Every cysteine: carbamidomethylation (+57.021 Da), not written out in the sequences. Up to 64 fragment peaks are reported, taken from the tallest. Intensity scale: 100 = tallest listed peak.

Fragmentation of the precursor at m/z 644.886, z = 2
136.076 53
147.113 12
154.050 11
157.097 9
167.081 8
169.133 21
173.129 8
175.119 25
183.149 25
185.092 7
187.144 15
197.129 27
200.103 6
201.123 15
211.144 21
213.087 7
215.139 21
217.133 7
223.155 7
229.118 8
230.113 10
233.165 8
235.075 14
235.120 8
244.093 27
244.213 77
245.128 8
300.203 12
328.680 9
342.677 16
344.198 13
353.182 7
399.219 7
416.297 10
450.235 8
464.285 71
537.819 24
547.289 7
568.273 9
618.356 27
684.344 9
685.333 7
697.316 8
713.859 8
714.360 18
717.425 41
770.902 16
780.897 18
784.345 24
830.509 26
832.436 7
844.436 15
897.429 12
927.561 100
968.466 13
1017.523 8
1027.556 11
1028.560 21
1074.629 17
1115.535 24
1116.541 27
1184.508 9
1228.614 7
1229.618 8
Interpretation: LTFPLVSDIKR
P(correct): 0.99
Modified residues: none
Formula: C60H101N15O16
Calculated mass: 1287.7551 Da
Matched intensity: 37%
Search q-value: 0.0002
Measured neutral mass: 1287.757 Da
Stretches of unproven order: L1-T2, S7-D8, I9-K10
Identified fragments: 927.561 -> y(8) | 464.285 -> y(8) 2+ | 717.425 -> y(6) | 197.129 -> b(2)-H2O | 618.356 -> y(5) | 830.509 -> y(7) | 175.119 -> y(1) | 537.819 -> y(9) 2+ | 215.139 -> b(2) | 1074.629 -> y(9) | 187.144 -> a(2) | 344.198 -> b(3)-H2O | 416.297 -> y(3)
Further peaks fit a co-eluting peptide: QELPPHIFALSEETYR (3+, m/z 644.00): 568.273 -> y(4) | 697.316 -> y(5) | 784.345 -> y(6) | 897.429 -> y(7) | 968.466 -> y(8) | 1115.535 -> y(9) | 1228.614 -> y(10)

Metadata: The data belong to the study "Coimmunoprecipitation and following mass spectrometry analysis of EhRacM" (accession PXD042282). Organism(s): Entamoeba histolytica HM-1:IMSS. Sample details: strain: HM-1:IMSS; material: trophozoites; genotype: HA-EhRacM overexpression; treatment: DSP crosslinking; medium: BIS medium; extract: anti-HA co-immunoprecipitation eluate. The proteins were cleaved with trypsin. Instrument: Orbitrap Fusion Lumos.